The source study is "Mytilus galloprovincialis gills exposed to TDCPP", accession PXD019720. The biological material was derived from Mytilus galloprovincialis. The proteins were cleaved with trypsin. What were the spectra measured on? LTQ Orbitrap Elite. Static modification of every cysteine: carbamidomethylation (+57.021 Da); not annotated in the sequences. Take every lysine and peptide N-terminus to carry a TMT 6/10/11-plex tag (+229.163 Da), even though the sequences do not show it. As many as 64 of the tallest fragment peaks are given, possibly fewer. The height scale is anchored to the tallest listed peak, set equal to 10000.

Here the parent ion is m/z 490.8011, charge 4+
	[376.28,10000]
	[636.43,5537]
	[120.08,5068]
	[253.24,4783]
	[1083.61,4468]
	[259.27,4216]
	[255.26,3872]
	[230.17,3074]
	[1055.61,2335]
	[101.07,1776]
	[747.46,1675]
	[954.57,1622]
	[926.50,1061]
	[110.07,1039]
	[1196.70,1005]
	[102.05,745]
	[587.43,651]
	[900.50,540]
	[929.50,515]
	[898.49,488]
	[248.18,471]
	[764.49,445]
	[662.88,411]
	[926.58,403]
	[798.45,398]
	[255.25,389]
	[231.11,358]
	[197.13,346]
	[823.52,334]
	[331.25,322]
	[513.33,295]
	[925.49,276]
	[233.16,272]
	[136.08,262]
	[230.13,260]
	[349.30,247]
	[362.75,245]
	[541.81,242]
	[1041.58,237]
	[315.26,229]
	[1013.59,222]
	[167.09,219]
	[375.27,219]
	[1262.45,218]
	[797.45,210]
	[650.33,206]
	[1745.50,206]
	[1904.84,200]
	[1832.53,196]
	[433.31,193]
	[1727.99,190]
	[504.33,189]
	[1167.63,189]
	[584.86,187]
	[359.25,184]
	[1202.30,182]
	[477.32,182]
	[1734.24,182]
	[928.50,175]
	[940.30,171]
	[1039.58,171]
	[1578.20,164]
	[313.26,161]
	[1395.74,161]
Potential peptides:
1. KHTEEIQFLK [0.99]
Mods: only the fixed ones
Formula: C82[13C]12H153N18[15N]3O23
Precursor error: -0.5 ppm
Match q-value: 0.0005
Protein match: Dynein light intermediate chain, axonemal (MGAL_10B056931, A0A8B6HSL7)
Location: 230-239
Order taken from the database: T3-E4, F8-L9
Annotated peaks:
	[376.28,10000] "y1"
	[636.43,5537] "y3"
	[120.08,5068] "imm(F)"
	[253.24,4783] "unknown"
	[1083.61,4468] "b5"
	[259.27,4216] "unknown"
	[255.26,3872] "unknown"
	[230.17,3074] "tag ion"
	[1055.61,2335] "unknown"
	[101.07,1776] "imm(Q)"
	[747.46,1675] "y4-NH3"
	[954.57,1622] "b4"
	[926.50,1061] "unknown"
	[110.07,1039] "imm(H)"
	[1196.70,1005] "b6"
	[102.05,745] "imm(E)"
	[587.43,651] "b1"
	[900.50,540] "unknown"
	[929.50,515] "unknown"
	[898.49,488] "unknown"
	[248.18,471] "unknown"
	[764.49,445] "y4"
	[662.88,411] "b7²⁺"
	[926.58,403] "a4"
	[798.45,398] "unknown"
	[255.25,389] "unknown"
	[231.11,358] "unknown"
	[197.13,346] "unknown"
	[823.52,334] "unknown"
	[331.25,322] "unknown"
	[513.33,295] "unknown"
	[925.49,276] "unknown"
	[233.16,272] "unknown"
	[136.08,262] "unknown"
	[230.13,260] "unknown"
	[349.30,247] "unknown"
	[362.75,245] "b2²⁺"
	[541.81,242] "unknown"
	[1041.58,237] "unknown"
	[315.26,229] "unknown"
	[1013.59,222] "unknown"
	[167.09,219] "unknown"
	[375.27,219] "unknown"
	[1262.45,218] "unknown"
	[797.45,210] "unknown"
	[650.33,206] "unknown"
	[1745.50,206] "unknown"
	[1904.84,200] "unknown"
	[1832.53,196] "unknown"
	[433.31,193] "unknown"
	[1727.99,190] "unknown"
	[504.33,189] "unknown"
	[1167.63,189] "unknown"
	[584.86,187] "unknown"
	[359.25,184] "y1-NH3"
	[1202.30,182] "unknown"
	[477.32,182] "unknown"
	[1734.24,182] "unknown"
	[928.50,175] "unknown"
	[940.30,171] "unknown"
	[1039.58,171] "unknown"
	[1578.20,164] "unknown"
	[313.26,161] "unknown"
	[1395.74,161] "unknown"